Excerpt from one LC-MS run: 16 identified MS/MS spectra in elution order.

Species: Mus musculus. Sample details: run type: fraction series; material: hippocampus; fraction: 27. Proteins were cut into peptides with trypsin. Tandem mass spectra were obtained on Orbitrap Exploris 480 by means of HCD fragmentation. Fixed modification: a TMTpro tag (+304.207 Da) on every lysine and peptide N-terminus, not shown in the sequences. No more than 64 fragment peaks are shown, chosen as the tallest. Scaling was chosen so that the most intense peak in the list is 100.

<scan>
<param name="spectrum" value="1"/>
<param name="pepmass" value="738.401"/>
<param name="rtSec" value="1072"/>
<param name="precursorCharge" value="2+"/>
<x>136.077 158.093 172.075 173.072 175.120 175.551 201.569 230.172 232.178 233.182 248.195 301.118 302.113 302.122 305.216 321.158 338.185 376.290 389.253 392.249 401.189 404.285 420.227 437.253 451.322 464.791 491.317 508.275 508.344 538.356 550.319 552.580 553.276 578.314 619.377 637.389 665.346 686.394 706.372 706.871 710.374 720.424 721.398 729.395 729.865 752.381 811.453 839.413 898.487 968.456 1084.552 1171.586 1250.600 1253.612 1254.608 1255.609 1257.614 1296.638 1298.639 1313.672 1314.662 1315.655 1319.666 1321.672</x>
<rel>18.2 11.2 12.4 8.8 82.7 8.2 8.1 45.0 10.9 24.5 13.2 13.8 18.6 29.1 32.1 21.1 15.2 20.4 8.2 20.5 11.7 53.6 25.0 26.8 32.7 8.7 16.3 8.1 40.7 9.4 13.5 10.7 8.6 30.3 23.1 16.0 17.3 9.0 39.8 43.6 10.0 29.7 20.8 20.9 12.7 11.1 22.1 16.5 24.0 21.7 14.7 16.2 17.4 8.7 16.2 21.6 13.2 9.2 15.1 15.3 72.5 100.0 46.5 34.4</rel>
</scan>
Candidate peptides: {"SGESSSEGK": 0.99}
Ion assignments:
y1 +K 451.322
y2 +G 508.344
y3 +E 637.389
y5 +SS 811.453
y6 +S 898.487
y8 +GE 1084.552
b1 +S 392.249
b3 +GE 578.314
b4 +S 665.346
b5 +S 752.381
b6 +S 839.413
b7 +E 968.456
y2-NH3 491.317
y3-H2O 619.377
a3 550.319
p-H2O^2 729.395
intact tag 305.216

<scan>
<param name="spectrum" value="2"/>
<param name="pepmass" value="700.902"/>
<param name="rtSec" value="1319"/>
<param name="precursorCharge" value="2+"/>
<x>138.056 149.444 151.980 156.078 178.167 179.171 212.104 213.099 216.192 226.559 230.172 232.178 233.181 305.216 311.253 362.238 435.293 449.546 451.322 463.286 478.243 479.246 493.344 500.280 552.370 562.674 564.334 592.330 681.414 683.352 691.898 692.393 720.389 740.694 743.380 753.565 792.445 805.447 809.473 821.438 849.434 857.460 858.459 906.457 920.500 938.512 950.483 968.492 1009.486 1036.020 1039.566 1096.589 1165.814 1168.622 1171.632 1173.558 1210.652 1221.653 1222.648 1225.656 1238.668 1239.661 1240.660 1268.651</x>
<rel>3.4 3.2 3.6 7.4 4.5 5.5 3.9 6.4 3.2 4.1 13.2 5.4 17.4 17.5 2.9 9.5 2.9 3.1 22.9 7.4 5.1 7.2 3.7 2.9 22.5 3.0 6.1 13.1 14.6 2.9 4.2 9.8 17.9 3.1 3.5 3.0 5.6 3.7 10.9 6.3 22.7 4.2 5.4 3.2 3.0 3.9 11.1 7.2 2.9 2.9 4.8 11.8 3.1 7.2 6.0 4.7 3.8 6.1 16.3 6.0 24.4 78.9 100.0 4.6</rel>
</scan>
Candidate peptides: {"GTEQETK": 0.99}
Ion assignments:
y1 +K 451.322
y2 +T 552.370
y3 +E 681.414
y4 +Q 809.473
y5 +E 938.512
y6 +T 1039.566
b1 +G 362.238
b2 +T 463.286
b3 +E 592.330
b4 +Q 720.389
b5 +E 849.434
b6 +T 950.483
y4-NH3 792.445
y5-H2O 920.500
a2 435.293
a3 564.334
a5 821.438
p-H2O^2 691.898
p-NH3^2 692.393
intact tag 305.216

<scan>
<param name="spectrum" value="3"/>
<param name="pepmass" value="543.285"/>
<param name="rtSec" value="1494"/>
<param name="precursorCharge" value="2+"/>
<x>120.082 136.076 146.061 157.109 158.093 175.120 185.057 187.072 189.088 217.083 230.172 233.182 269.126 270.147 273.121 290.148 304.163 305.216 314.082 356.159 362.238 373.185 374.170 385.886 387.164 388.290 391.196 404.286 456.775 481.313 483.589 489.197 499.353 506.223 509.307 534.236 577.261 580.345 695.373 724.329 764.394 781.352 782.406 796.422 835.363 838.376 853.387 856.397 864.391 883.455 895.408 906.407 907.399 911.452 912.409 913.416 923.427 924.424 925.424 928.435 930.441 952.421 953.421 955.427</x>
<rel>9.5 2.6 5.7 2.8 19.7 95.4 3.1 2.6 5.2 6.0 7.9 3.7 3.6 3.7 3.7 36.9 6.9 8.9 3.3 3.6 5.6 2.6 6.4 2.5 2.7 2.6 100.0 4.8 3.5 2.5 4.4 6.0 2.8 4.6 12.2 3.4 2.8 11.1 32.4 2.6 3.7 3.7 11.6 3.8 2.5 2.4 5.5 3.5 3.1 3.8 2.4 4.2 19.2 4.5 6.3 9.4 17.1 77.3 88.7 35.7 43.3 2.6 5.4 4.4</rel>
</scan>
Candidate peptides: {"GFADSER": 0.99}
Ion assignments:
y1 +R 175.120
y2 +E 304.163
y3 +S 391.196
y4 +D 506.223
y5 +A 577.261
y6 +F 724.329
b1 +G 362.238
b2 +F 509.307
b3 +A 580.345
b4 +D 695.373
b5 +S 782.406
b6 +E 911.452
y1-H2O 157.109
y1-NH3 158.093
y3-H2O 373.185
y3-NH3 374.170
y4-NH3 489.197
b5-H2O 764.394
a2 481.313
a6 883.455
internal AD 187.072
internal SE-CO 189.088
internal SE 217.083
immonium F 120.082
intact tag 305.216

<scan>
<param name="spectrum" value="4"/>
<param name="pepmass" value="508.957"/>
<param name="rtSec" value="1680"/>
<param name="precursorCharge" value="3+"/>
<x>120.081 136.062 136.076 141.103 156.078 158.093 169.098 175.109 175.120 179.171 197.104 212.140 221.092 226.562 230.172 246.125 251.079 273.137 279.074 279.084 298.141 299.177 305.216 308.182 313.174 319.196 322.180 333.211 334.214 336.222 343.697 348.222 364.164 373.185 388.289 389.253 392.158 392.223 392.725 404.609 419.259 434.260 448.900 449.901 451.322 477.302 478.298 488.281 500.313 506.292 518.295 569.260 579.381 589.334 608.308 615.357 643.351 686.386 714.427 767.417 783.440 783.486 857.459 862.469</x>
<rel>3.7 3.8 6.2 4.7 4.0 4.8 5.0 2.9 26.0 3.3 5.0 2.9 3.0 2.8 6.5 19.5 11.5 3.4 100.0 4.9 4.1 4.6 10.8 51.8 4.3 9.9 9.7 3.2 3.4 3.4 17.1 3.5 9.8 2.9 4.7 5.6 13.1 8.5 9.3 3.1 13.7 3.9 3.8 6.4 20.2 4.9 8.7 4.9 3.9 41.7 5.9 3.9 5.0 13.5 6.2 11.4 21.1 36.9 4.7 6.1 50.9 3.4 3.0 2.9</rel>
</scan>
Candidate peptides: {"NSHVPPAETIR": 0.99}
Ion assignments:
y1 +R 175.120
y3 +TI 389.253
y4 +E 518.295
y5 +A 589.334
y6 +P 686.386
y6^2 343.697
y7 +P 783.440
y7^2 392.223
b1 +N 419.259
b2 +S 506.292
b3 +H 643.351
b3^2 322.180
y1-NH3 158.093
b2-H2O 488.281
b3-H2O^2 313.174
a2 478.298
a3 615.357
internal PA-CO 141.103
internal PA 169.098
internal PAE 298.141
intact tag 305.216

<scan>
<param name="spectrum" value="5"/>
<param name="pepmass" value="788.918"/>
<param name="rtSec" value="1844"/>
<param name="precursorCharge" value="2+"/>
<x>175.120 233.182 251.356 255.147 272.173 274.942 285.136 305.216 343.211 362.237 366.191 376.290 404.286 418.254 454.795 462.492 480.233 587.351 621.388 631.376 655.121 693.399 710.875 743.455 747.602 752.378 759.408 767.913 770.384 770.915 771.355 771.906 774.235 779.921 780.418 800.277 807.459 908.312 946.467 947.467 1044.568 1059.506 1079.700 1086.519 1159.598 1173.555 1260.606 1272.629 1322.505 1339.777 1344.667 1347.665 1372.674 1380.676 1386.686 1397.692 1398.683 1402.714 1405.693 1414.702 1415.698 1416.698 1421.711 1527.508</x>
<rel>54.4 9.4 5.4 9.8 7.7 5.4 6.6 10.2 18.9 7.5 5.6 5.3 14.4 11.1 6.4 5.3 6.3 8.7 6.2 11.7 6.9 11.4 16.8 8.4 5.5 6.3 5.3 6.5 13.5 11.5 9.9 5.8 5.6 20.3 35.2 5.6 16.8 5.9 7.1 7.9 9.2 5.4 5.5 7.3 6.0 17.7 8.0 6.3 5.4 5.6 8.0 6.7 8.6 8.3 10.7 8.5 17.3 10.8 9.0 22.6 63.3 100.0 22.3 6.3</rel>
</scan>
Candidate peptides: {"VSGSATPNSEAPR": 0.98}
Ion assignments:
y1 +R 175.120
y2 +P 272.173
y3 +A 343.211
y7 770.384
y11 1086.519
y12 +S 1173.555
b1 +V 404.286
b6 807.459
b12 1402.714
y2-NH3 255.147
y7-H2O 752.378
a1 376.290
p-H2O^2 779.921
intact tag 305.216
p-H2O^2 iso1 780.418

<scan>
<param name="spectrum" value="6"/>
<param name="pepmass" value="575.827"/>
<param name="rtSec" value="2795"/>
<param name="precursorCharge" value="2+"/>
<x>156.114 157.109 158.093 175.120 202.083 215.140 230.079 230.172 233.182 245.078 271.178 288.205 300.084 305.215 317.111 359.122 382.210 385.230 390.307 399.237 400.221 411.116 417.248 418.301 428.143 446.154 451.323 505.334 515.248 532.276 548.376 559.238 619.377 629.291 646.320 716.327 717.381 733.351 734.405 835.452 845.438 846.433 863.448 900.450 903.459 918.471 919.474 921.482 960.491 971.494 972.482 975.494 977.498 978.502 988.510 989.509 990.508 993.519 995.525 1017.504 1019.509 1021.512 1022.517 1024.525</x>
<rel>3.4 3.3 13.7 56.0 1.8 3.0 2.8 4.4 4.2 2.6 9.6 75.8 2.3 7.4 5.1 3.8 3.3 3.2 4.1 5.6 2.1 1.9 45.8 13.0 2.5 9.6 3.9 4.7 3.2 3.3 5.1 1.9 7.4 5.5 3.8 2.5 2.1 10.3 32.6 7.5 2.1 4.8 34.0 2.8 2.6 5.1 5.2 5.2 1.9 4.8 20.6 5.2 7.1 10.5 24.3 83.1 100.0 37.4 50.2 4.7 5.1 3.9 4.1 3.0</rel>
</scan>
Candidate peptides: {"LSNDEIR": 0.99}
Ion assignments:
y1 +R 175.120
y2 +I 288.205
y3 +E 417.248
y4 +D 532.276
y5 +N 646.320
y6 +S 733.351
b1 +L 418.301
b2 +S 505.334
b3 +N 619.377
b4 +D 734.405
b5 +E 863.448
y1-H2O 157.109
y1-NH3 158.093
y2-NH3 271.178
y3-H2O 399.237
y3-NH3 400.221
y4-NH3 515.248
y5-NH3 629.291
y6-NH3 716.327
b4-NH3 717.381
b5-H2O 845.438
a1 390.307
a5 835.452
internal SN 202.083
internal ND 230.079
internal DE 245.078
internal SND 317.111
internal NDE 359.122
internal SNDE 446.154
intact tag 305.215

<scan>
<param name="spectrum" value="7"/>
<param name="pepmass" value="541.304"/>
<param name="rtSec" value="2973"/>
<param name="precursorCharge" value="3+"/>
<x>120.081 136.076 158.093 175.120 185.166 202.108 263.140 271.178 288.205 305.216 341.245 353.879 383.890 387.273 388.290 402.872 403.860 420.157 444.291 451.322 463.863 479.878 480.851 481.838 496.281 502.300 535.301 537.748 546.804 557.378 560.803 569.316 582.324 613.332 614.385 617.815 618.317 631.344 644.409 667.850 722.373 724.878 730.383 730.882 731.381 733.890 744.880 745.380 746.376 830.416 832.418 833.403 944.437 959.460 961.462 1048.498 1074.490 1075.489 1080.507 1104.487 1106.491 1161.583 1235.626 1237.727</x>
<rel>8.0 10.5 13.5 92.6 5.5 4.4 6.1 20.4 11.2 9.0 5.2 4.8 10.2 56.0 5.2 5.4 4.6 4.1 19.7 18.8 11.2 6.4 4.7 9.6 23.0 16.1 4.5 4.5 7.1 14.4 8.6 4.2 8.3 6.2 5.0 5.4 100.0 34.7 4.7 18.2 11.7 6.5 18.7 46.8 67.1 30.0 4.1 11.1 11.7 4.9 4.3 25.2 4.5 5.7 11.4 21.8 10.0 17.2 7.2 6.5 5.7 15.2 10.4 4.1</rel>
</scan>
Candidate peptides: {"RLSQSDEDVIR": 0.99}
Ion assignments:
y1 +R 175.120
y2 +I 288.205
y3 +V 387.273
y4 +D 502.300
y5 +E 631.344
y6 +D 746.376
y7 +S 833.403
y8 +Q 961.462
y9 +S 1048.498
y10 +L 1161.583
b6^2 496.281
b7^2 +E 560.803
b8 +D 1235.626
b8^2 618.317
b9^2 +V 667.850
y1-NH3 158.093
y2-NH3 271.178
y5-H2O 613.332
y8-NH3 944.437
b2-NH3 557.378
b3-NH3 644.409
p-H2O^3 535.301
intact tag 305.216

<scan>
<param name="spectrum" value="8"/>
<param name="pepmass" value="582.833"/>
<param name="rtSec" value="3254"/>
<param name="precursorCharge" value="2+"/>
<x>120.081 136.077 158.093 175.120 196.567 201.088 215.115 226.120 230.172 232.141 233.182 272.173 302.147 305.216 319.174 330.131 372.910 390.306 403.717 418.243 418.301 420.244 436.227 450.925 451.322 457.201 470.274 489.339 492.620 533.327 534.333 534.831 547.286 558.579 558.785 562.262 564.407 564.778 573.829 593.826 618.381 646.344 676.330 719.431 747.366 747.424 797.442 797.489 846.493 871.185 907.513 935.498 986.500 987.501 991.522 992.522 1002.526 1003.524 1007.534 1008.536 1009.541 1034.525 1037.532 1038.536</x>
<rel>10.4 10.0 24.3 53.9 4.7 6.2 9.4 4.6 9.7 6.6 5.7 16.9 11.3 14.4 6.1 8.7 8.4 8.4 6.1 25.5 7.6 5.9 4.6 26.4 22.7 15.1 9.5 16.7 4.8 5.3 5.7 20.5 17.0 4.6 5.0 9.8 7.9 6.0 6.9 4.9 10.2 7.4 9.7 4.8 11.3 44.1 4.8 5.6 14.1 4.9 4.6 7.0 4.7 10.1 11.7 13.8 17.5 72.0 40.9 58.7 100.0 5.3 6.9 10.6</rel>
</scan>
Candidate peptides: {"LAEEVSGR": 0.99}
Ion assignments:
y1 +R 175.120
y2 +G 232.141
y3 +S 319.174
y4 +V 418.243
y5 +E 547.286
y6 +E 676.330
y7 +A 747.366
b1 +L 418.301
b2 +A 489.339
b3 +E 618.381
b4 +E 747.424
b5 +V 846.493
y1-NH3 158.093
y2-NH3 215.115
y3-NH3 302.147
a1 390.306
a4 719.431
p-H2O^2 573.829
internal AEE 330.131
intact tag 305.216

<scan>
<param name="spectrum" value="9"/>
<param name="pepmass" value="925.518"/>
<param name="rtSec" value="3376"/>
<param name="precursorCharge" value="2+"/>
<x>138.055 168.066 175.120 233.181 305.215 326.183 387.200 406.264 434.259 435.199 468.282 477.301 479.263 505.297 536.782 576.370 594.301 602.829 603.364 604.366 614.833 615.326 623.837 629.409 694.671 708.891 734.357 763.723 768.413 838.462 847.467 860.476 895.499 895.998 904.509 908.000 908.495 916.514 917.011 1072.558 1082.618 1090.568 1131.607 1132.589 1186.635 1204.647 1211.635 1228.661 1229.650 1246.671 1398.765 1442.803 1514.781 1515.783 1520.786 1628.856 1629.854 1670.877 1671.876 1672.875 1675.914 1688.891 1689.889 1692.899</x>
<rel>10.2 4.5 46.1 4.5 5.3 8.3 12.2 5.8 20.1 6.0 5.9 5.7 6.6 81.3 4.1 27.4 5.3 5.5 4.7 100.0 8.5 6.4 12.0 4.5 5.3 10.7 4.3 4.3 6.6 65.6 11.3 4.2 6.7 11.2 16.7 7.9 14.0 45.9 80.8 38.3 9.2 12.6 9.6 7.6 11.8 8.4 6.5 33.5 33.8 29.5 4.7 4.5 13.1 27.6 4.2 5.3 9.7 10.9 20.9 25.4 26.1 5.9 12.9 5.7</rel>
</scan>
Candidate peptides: {"EAVPPGNIPQRPDR": 0.90}
Ion assignments:
y1 +R 175.120
y3 +PD 387.200
y6 +PQR 768.413
y11 1246.671
y11^2 623.837
y13^2 +AV 708.891
b1 +E 434.259
b2 +A 505.297
b3 +V 604.366
b8 1082.618
b13 1675.914
b13^2 838.462
y10-H2O 1131.607
y10-NH3 1132.589
y11-H2O 1228.661
y11-NH3 1229.650
y11-H2O^2 614.833
y11-NH3^2 615.326
y13-H2O 1398.765
a1 406.264
a2 477.301
a3 576.370
p-H2O^2 916.514
p-NH3^2 917.011
internal PPGNI 479.263
internal PQRPD 594.301
intact tag 305.215

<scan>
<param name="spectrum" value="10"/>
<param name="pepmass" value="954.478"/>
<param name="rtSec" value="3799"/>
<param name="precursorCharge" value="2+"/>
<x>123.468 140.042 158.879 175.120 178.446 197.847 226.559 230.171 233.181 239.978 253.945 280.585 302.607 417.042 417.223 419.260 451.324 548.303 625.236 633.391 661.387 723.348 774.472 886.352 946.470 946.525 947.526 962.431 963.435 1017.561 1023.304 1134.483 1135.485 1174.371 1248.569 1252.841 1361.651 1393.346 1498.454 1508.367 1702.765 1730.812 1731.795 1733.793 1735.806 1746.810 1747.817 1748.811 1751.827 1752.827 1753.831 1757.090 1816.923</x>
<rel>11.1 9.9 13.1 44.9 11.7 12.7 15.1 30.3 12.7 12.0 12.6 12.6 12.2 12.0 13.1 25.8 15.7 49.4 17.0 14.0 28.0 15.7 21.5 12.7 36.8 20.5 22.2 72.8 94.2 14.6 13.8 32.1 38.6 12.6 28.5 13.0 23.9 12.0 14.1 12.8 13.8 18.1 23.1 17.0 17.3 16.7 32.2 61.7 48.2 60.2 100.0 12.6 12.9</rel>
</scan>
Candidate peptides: {"NELLGDAGNSSENQR": 0.99}
Ion assignments:
y1 +R 175.120
y3 +NQ 417.223
y9 962.431
y11 +GD 1134.483
b1 +N 419.260
b2 +E 548.303
b3 +L 661.387
b4 +L 774.472
b6 +GD 946.525
b7 +A 1017.561
a3 633.391
b6 iso1 947.526
y11 iso1 1135.485

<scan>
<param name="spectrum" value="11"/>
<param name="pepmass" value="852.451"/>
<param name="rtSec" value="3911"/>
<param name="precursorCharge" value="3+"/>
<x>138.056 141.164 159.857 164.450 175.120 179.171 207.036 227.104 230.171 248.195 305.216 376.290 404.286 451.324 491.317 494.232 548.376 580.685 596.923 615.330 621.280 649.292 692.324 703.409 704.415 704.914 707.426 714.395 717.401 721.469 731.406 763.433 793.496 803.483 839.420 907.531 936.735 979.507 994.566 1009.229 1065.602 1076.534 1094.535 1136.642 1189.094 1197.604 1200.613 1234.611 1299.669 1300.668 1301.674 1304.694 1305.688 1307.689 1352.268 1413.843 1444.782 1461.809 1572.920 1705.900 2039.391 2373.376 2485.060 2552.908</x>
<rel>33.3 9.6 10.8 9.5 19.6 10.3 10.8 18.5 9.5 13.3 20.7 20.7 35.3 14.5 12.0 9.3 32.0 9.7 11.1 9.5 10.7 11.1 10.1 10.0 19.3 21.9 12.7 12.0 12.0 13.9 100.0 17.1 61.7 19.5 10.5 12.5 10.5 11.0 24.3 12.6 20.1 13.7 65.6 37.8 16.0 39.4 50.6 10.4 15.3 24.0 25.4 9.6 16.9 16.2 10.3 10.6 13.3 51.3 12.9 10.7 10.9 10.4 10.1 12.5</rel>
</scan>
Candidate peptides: {"VSTNGSEDPEVAASGENKR": 0.99}
Ion assignments:
y1 +R 175.120
y3 +NK 721.469
y5 +GE 907.531
y6 +S 994.566
y7 +A 1065.602
y8 +A 1136.642
y11 +PEV 1461.809
y11^2 731.406
y18^2 1076.534
b1 +V 404.286
b2 +S 491.317
b5 +TNG 763.433
b7 +SE 979.507
b8 +D 1094.535
y11-NH3 1444.782
a1 376.290
intact tag 305.216

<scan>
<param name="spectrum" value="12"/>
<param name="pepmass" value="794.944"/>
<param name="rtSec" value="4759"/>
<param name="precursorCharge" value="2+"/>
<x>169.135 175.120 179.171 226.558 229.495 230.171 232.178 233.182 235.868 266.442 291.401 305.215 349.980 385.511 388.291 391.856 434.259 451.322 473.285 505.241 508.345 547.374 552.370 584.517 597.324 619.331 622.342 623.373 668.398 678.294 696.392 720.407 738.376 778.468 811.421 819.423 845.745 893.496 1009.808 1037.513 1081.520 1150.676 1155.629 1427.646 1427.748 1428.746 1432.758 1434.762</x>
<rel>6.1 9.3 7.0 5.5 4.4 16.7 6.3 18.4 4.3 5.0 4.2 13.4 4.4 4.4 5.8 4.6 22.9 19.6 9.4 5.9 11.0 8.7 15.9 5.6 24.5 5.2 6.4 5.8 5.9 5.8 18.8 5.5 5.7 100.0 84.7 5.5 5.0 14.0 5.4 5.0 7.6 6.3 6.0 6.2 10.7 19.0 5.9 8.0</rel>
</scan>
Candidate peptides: {"EYVDPETK": 0.99}
Ion assignments:
y1 +K 451.322
y2 +T 552.370
y4 +PE 778.468
y5 +D 893.496
y7 +YV 1155.629
b1 +E 434.259
b2 +Y 597.324
b3 +V 696.392
b4 +D 811.421
b6 +PE 1037.513
a3 668.398
intact tag 305.215

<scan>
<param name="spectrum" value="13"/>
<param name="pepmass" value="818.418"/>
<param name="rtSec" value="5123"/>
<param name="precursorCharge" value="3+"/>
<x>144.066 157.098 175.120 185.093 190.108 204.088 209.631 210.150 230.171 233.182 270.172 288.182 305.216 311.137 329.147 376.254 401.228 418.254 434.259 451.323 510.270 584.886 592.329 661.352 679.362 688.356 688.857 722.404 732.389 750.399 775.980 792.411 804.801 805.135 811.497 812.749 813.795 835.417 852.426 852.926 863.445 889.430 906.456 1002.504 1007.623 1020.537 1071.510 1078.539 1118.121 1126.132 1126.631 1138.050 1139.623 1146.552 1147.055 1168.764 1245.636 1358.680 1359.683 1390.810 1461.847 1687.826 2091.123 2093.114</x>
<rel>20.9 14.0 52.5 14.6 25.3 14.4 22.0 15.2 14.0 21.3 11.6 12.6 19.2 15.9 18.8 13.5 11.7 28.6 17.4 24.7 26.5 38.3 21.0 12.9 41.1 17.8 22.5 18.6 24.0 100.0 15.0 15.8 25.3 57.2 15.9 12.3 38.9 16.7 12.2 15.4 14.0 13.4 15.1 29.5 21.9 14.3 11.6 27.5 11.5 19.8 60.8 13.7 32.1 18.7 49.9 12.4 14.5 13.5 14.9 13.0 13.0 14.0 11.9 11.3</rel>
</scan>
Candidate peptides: {"ASESAPSGSPSATPLEFDSRR": 0.90}
Ion assignments:
y1 +R 175.120
y3 +SR 418.254
y3^2 209.631
y8^2 510.270
y12^2 688.356
y16^2 852.426
b1 +A 376.254
b3 +SE 592.329
b4 +S 679.362
b5 +A 750.399
b9 1078.539
y3-NH3 401.228
y8-NH3 1002.504
y12-NH3 1358.680
b4-H2O 661.352
b5-H2O 732.389
a5 722.404
p-NH3^3 812.749
internal PSGS 329.147
intact tag 305.216
y12^2 iso1 688.857
y16^2 iso1 852.926
y12-NH3 iso1 1359.683

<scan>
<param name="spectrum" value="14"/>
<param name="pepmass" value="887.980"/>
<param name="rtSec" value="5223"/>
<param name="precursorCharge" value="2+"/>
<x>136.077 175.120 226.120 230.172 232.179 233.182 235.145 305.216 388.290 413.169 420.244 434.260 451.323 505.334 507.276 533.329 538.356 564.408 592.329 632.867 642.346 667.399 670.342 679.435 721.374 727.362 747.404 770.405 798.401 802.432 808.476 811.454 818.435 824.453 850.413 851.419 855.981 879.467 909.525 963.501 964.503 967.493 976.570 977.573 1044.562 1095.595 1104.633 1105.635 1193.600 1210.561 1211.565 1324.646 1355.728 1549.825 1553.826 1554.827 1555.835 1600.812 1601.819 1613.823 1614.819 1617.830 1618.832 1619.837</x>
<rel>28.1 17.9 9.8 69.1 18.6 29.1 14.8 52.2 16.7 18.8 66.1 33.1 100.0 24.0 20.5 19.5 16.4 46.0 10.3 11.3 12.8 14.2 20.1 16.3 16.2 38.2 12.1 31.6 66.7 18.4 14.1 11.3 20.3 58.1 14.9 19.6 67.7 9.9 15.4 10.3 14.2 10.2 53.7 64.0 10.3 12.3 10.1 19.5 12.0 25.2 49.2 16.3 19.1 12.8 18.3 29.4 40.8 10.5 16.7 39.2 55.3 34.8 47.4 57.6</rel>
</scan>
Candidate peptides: {"EVM[Oxidation]ADLEESK": 0.90}
Ion assignments:
y1 +K 451.323
y2 +S 538.356
y3 +E 667.399
y5 +LE 909.525
y7 +AD 1095.595
b1 +E 434.260
b2 +V 533.329
b9 1324.646
b5-CH4SO 802.432
b7-CH4SO 1044.562
a2 505.334
p-CH4SO^2 855.981
p-NH3^2 879.467
intact tag 305.216

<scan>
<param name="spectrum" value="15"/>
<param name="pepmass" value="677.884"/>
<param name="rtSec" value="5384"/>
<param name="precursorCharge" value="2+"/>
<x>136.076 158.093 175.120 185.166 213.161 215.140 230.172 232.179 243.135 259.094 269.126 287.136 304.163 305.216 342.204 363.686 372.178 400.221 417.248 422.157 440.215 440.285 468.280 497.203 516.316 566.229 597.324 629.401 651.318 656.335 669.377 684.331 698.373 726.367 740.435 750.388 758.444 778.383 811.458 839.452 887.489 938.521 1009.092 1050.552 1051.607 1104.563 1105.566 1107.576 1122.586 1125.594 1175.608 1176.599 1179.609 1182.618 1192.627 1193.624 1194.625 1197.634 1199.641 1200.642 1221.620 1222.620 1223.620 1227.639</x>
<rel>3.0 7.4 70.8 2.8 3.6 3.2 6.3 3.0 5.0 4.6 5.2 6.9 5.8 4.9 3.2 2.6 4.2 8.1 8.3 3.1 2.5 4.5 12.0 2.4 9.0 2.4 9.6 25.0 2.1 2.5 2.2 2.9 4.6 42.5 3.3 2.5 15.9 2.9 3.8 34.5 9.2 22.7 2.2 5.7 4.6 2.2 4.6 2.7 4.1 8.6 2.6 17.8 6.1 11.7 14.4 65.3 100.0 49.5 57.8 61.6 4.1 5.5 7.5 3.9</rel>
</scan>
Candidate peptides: {"YEEIVLER": 0.99}
Ion assignments:
y1 +R 175.120
y2 +E 304.163
y3 +L 417.248
y4 +V 516.316
y5 +I 629.401
y6 +E 758.444
y7 +E 887.489
b1 +Y 468.280
b2 +E 597.324
b3 +E 726.367
b4 +I 839.452
b5 +V 938.521
b6 +L 1051.607
y1-NH3 158.093
y2-NH3 287.136
y3-NH3 400.221
y6-H2O 740.435
a1 440.285
a3 698.373
a4 811.458
p-NH3^2 669.377
internal EIV 342.204
internal EEI 372.178
immonium Y 136.076
intact tag 305.216

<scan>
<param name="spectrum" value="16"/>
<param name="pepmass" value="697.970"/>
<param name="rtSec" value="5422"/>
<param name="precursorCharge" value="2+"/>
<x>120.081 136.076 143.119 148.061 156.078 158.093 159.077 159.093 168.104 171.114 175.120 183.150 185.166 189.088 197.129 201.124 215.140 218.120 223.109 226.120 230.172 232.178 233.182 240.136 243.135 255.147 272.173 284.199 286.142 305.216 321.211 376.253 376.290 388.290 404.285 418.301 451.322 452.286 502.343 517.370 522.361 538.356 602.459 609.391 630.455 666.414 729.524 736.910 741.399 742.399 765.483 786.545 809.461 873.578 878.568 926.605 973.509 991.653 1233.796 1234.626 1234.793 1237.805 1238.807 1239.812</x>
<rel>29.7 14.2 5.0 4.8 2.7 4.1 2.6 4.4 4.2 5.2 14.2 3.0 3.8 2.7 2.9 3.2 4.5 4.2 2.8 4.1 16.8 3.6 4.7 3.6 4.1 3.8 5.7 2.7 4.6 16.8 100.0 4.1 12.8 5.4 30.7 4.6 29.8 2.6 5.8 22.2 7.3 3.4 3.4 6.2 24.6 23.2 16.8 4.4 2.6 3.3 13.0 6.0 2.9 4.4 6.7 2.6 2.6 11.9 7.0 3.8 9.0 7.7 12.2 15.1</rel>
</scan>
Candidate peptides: {"VLLVGSAK": 0.99}
Ion assignments:
y1 +K 451.322
y2 +A 522.361
y3 +S 609.391
y4 +G 666.414
y5 +V 765.483
y6 +L 878.568
y7 +L 991.653
b1 +V 404.285
b2 +L 517.370
b3 +L 630.455
b4 +V 729.524
b5 +G 786.545
b6 +S 873.578
b7-H2O 926.605
a1 376.290
a3 602.459
intact tag 305.216